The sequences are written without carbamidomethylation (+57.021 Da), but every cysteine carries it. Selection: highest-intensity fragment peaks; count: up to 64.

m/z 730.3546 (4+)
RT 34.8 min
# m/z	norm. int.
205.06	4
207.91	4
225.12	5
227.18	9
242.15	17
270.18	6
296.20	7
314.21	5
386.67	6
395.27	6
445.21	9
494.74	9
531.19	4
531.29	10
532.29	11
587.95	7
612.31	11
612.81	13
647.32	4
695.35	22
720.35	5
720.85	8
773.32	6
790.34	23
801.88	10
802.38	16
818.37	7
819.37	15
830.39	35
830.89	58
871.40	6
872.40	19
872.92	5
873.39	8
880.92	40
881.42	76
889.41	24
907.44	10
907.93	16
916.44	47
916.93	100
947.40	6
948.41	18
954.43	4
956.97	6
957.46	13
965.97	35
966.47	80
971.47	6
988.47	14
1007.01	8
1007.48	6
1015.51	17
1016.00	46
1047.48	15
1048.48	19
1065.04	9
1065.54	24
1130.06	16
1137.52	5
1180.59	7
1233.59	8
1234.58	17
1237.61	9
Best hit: IQGM[+15.9949]NTEVVVATGYTDRIGSDKYNDR, probability 0.90
Modified residues: oxidation on M4; Mass error: +0.6 ppm; Cleavages seen: 12 of 25; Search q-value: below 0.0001; Measured neutral mass: 2917.389 Da; Residues the ladder does not order: I1-Q2, G3-E7, T15-D16, R17-I18, G19-D21, K22-R26
What each peak is:
y16^2+ iso1 916.93
y15^2+ iso1 881.42
y14^2+ iso1 830.89
y16^2+ 916.44
y15^2+ 880.92
y14^2+ 830.39
y17^2+ 965.97
b8 889.41
b7 790.34
y5 695.35
b8-NH3 872.40
y18^2+ 1015.51
b2 242.15
y13^2+ iso1 802.38
y16-NH3^2+ 907.93
b9 988.47
y17-NH3^2+ 957.46
y10^2+ iso1 612.81
y10^2+ 612.31
y13^2+ 801.88
y16-H2O^2+ 907.44
y19^2+ 1065.04
y12^2+ iso1 720.85
y18-NH3^2+ 1007.01
internal-VVA 270.18
y17-H2O^2+ 956.97
b8-H2O 871.40
b7-NH3 773.32
y12^2+ 720.35
b2-NH3 225.12
y8 954.43

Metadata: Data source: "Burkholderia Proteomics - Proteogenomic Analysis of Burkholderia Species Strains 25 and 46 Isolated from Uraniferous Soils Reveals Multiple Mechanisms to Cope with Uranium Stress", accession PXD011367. The material is from Burkholderia sp. H5.7(2011). Sample conditions: strain: SRS-46; genome: SAMN08567954; material: cells; treatment: untreated (no uranium); dose: 0 µM uranium; time: 1 day; medium: 4 M medium with 0.04% yeast extract. Protein digestion was performed with trypsin. MS/MS acquired on Q Exactive.